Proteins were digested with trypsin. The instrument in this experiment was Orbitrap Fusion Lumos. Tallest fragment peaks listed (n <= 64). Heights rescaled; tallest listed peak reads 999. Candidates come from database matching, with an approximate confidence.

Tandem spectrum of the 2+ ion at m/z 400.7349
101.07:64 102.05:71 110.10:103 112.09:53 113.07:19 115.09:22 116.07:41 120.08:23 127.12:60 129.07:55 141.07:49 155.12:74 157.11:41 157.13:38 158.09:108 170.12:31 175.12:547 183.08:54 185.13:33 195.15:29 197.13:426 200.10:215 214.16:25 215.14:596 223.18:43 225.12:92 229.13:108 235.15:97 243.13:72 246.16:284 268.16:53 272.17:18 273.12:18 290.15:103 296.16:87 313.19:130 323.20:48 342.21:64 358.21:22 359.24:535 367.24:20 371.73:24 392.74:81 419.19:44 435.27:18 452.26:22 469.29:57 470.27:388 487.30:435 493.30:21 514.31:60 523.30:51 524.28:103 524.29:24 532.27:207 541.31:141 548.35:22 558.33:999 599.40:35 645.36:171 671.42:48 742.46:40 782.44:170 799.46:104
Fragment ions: 101.07 -> Imm-Q, 102.05 -> a1, 112.09 -> Imm-R-NH3, 157.11 -> y1-H2O, 157.13 -> int LA-CO, 158.09 -> y1-NH3, 175.12 -> y1, 185.13 -> int LA, 200.10 -> int AQ, 215.14 -> a2, 225.12 -> b2-H2O, 229.13 -> y2-NH3, 243.13 -> b2, 246.16 -> y2, 296.16 -> b3-H2O, 313.19 -> int LAQ, 342.21 -> y3-NH3, 359.24 -> y3, 469.29 -> y4-H2O, 470.27 -> y4-NH3, 487.30 -> y4, 541.31 -> y5-NH3, 558.33 -> y5, 671.42 -> y6
Putative peptide: ELAQLAR - fair, 75%; alternatively ELAQIAR - speculative, 10%; alternatively EIAQLAR - speculative, 10%
Leucine and isoleucine cannot be told apart here.
Observed mass: 799.455 Da